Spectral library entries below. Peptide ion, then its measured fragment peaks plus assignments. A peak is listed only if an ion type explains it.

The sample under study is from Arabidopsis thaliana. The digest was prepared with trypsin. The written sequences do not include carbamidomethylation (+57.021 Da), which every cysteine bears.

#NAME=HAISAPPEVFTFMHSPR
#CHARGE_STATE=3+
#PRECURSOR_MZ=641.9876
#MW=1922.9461
ProductMz	Relative intensity	ion
722.85	999	y12^2+
209.10	907	b2
480.25	794	b5
875.41	670	y7
803.40	632	b8
1022.48	611	y8
774.37	531	y6
496.26	425	y4
627.30	385	y5
181.11	369	a2
359.20	346	y3
1347.64	339	y11
462.24	302	b5-H2O
902.47	284	b9
289.16	257	b6^2+
304.18	257	b3-H2O
324.15	254	int PPE
1121.55	211	y9
322.19	197	b3
1444.69	159	y12
674.33	152	y11^2+
272.17	148	y2
227.10	148	int PE
423.22	145	int PPEV
577.31	121	b6
451.74	119	b9^2+
402.20	118	b8^2+
175.12	118	y1
157.13	117	int AI-CO
1250.59	114	y10
714.35	101	y12-NH3^2+
248.63	100	y4^2+
185.13	100	int AI
511.74	95	y8^2+
438.21	95	y7^2+
337.68	87	b7^2+
221.13	87	int FT-CO
713.85	85	y12-H2O^2+
387.69	81	y6^2+
409.22	74	b4
391.20	70	b4-H2O
249.12	70	int FT
758.37	67	y13^2+
1132.57	55	b11-H2O
635.98	55	prec-H2O^3+
231.11	54	int FT-H2O
195.11	53	int PP
Confidence: 99%

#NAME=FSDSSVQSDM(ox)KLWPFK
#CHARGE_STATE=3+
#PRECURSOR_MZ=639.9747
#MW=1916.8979
ProductMz	Relative intensity	ion
391.23	999	y3
207.11	725	a2
235.11	324	b2
159.09	292	immonium W
147.11	273	y1
577.31	251	y4
885.92	203	y15^2+
1167.59	203	y9
294.18	174	y2
272.09	160	int SDS-H2O
1295.64	159	y10
290.10	153	int SDS
1103.59	138	y9-CH4SO
842.41	135	y14^2+
785.40	116	y13^2+ 13C
784.89	93	y13^2+
853.92	89	y15-CH4SO^2+
810.41	87	y14-CH4SO^2+
1231.65	81	y10-CH4SO
1278.62	79	y10-NH3
Confidence: 99%

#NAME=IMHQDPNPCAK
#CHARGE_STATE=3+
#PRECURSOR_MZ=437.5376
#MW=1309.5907
ProductMz	Relative intensity	ion
475.23	999	y4
625.28	520	b5
381.15	260	int HQD
110.07	210	immonium H
378.18	203	y3
512.20	183	int MHQD
238.12	178	y4^2+
313.14	135	b5^2+
218.15	127	y2
382.19	119	b3
329.13	117	int PCA
607.27	104	b5-H2O
686.33	97	y6
510.25	89	b4
129.10	89	y1-H2O
589.28	88	y5
147.11	68	y1
722.33	60	b6
343.67	48	y6^2+
608.24	40	b5-NH3
104.05	40	immonium M
Confidence: 99%

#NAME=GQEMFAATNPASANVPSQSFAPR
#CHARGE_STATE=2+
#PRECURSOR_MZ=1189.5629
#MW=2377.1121
ProductMz	Relative intensity	ion
1428.72	999	y14
889.45	863	y8
1542.75	308	y15
1643.81	240	y16
1714.84	238	y17
1102.56	226	y10
1785.87	187	y18
1260.63	185	y12
1173.60	174	y11
272.17	150	y2
315.13	143	b3
988.52	97	y9
818.35	83	b8-H2O
175.12	74	y1
186.09	60	b2
664.28	60	b6
1331.67	59	y13
577.30	59	y5
1472.66	59	b15-NH3
932.39	55	b9-H2O
836.37	53	b8
735.32	50	b7
258.11	49	int QE
343.21	49	y3
540.27	44	int PASANV
950.40	44	b9
261.09	39	int EM
Confidence: 99%

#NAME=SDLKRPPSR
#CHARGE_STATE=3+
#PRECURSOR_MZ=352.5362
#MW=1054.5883
ProductMz	Relative intensity	ion
86.10	999	immonium L/I
84.08	784	immonium K-NH3
427.27	752	y7^2+
370.73	632	y6^2+
456.25	349	y4
175.07	271	a2
203.07	260	b2
175.12	225	y1
484.79	220	y8^2+
359.20	167	y3
112.09	153	immonium R-NH3
Confidence: 99%